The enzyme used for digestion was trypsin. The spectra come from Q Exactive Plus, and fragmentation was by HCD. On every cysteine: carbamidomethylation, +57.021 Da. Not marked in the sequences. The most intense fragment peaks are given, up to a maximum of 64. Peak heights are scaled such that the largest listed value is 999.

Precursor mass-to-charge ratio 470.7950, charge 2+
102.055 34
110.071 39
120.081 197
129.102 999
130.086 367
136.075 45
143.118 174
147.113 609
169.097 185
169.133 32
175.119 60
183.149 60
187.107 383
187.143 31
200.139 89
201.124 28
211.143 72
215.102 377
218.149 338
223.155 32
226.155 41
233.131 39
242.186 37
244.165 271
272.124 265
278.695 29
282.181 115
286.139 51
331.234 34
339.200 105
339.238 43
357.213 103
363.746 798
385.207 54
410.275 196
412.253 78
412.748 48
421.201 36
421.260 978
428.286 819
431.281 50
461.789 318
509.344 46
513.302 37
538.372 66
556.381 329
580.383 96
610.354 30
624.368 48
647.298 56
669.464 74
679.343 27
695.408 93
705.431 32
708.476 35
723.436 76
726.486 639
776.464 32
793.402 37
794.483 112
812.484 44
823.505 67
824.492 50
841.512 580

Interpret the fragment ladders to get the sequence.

The precursor at m/z 470.7950 with charge 2+ has a neutral mass of 939.575 Da.

y series, read from the C-terminus, beginning at water plus a proton (19.018):
y1 147.113: +128.095 = K
y2 218.149: +71.036 = A
y3 331.234: +113.085 = L/I
y4 428.286: +97.052 = P
y5 556.381: +128.095 = K
y6 669.464: +113.083 = L/I
y7 726.486: +57.022 = G
y8 841.512: +115.026 = D
From the last y ion up to MH+: 99.07 = V

b-ion series, N-terminus onward, starting at 1.007 (a proton):
b2 215.102: +214.095 = tentatively D + V, order unknown
b3 272.124: +57.022 = G
b4 385.207: +113.083 = L/I
b5 513.302: +128.095 = K
b6 610.354: +97.052 = P
b7 723.436: +113.082 = L/I
From the end of the b ladder to the whole peptide (MH+, less water): 199.14 = tentatively A + K, order unknown

Peptide: VDGLKPIAK | calculated mass: 939.575 Da. The steps do not tell L from I, so the letters chosen there are not shown by the ladders.

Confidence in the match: near certain, 99%
Explained peaks: y1 147.113; y2 218.149; y3 331.234; y4 428.286; y5 556.381; y5(2+) 278.695; y6 669.464; y7 726.486; y7(2+) 363.746; y8 841.512; y8(2+) 421.260; b2 215.102; b3 272.124; b4 385.207; b5 513.302; b6 610.354; b7 723.436; y1-H2O 129.102; y1-NH3 130.086; y2-H2O 200.139; y2-NH3 201.124; y4-H2O 410.275; y8-H2O 823.505; y8-NH3 824.492; y8-H2O(2+) 412.253; y8-NH3(2+) 412.748; b7-H2O 705.431; b8-H2O 776.464; a2 187.107; a4 357.213; precursor-H2O(2+) 461.789; int PI-CO 183.149; int PI 211.143; int KP 226.155; int LK 242.186; int PIA 282.181; int DGL 286.139; int LKP 339.238